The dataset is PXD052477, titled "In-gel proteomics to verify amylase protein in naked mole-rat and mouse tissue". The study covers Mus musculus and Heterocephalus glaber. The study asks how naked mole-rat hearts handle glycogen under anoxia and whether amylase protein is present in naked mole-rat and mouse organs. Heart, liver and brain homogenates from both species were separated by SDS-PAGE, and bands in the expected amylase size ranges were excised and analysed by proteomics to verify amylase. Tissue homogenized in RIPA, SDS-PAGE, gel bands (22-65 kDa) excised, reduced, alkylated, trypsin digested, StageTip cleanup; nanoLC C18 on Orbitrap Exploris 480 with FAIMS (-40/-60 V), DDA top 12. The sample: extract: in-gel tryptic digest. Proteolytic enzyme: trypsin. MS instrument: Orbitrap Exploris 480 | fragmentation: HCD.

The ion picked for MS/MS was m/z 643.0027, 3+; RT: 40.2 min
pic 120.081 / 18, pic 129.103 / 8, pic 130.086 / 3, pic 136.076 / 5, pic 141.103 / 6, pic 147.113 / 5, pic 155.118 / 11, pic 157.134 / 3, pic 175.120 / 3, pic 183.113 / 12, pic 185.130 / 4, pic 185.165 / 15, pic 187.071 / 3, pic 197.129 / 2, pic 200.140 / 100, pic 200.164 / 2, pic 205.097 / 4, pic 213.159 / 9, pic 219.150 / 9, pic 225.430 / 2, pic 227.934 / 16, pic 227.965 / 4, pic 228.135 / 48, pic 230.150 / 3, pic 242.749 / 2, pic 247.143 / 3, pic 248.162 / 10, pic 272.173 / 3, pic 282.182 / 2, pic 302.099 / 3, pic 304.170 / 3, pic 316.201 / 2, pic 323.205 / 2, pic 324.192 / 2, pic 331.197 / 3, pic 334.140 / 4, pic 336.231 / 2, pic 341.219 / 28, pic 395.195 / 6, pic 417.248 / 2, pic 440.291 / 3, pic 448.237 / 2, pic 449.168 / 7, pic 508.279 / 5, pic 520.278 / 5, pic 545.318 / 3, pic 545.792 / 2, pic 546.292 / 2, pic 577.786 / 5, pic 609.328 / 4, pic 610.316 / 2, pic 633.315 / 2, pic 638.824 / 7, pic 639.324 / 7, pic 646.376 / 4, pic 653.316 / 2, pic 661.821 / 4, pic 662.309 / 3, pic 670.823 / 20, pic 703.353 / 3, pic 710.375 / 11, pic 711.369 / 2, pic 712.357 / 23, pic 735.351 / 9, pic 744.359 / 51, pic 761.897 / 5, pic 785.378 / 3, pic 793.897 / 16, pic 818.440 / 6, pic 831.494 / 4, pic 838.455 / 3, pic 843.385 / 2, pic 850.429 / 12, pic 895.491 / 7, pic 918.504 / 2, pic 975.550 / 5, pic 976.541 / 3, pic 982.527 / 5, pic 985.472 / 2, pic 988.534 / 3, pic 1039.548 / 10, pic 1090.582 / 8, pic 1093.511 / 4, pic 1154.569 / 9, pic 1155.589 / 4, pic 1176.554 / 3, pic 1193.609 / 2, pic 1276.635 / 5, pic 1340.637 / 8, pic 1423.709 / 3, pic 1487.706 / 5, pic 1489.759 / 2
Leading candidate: NILVFGEDGSGKTTLM(ox)TK, almost certain
Calculated mass: 1925.9768 Da | Backbone bonds with an ion: 14 of 17 | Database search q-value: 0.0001 | Neutral mass: 1925.986 Da
Peak identities: 147.113 y1 +K, 248.162 y2 +T, 395.195 y3 +M(ox), 508.279 y4 +L, 609.328 y5 +T, 710.375 y6 +T, 895.491 y8 +GK, 982.527 y9 +S, 1039.548 y10 +G, 520.278 y10^2, 1154.569 y11 +D, 577.786 y11^2, 1340.637 y13 +GE, 670.823 y13^2, 1487.706 y14 +F, 744.359 y14^2, 793.897 y15^2 +V, 850.429 y16^2 +L, 228.135 b2 +NI, 341.219 b3 +L, 440.291 b4 +V, 129.103 y1-18, 130.086 y1-17, 230.150 y2-18, 331.197 y3-64, 646.376 y6-64, 831.494 y8-64, 975.550 y10-64, 545.792 y11-64^2, 633.315 y12-18^2, 1276.635 y13-64, 638.824 y13-64^2, 661.821 y13-18^2, 662.309 y13-17^2, 1423.709 y14-64, 712.357 y14-64^2, 735.351 y14-18^2, 761.897 y15-64^2, 785.378 y15-17^2, 323.205 b3-18, 324.192 b3-17, 200.140 a2, 185.165 internal LV-28, 187.071 internal GE, 205.097 internal FG, 213.159 internal LV, 219.150 internal VF-28, 247.143 internal VF, 302.099 internal GED, 334.140 internal FGE, 417.248 internal LVFG, 449.168 internal FGED, 120.081 imm. F, 546.292 y11-64^2+i, 639.324 y13-64^2+i